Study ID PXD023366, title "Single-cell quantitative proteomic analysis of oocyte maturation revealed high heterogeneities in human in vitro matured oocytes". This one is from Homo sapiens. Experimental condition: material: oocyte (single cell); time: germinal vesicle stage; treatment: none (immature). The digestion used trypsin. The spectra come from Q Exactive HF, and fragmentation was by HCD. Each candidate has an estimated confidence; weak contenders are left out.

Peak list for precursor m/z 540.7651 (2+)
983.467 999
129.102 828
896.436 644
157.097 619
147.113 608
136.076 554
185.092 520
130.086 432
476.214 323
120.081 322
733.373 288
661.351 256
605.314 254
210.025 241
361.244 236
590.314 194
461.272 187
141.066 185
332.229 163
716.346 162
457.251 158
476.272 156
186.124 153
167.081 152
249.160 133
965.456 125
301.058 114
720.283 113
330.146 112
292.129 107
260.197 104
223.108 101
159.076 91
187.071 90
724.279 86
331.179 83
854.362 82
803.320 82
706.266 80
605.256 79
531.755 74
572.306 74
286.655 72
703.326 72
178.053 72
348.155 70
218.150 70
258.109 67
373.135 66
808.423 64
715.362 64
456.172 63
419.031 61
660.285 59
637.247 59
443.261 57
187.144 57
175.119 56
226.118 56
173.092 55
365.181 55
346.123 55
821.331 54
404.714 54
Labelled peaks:
  147.113 y1
  260.197 y2
  361.244 y3
  476.272 y4
  605.314 y5
  733.373 y6
  896.436 y7
  983.467 y8
  185.092 b2
  348.155 b3
  476.214 b4
  605.256 b5
  720.283 b6
  821.331 b7
  129.102 y1-H2O
  130.086 y1-NH3
  715.362 y6-H2O
  716.346 y6-NH3
  965.456 y8-H2O
  167.081 b2-H2O
  330.146 b3-H2O
  803.320 b7-H2O
  157.097 a2
  531.755 prec-H2O++
  258.109 QE internal
  292.129 YQ internal
  346.123 EDT internal
  373.135 QED internal
  136.076 imm(Y)
Rank 1: PSYQEDTIK
Confidence: 0.99
Other possibilities: none found
Modifications: none; Precursor mass error: +2.0 ppm; Cleavages seen: 8 of 8; Protein: KH domain-containing protein 3 (KHDC3L, Q587J8); Position in protein: 93-101; Measured neutral mass: 1079.516 Da; Residues whose order the peaks leave open: none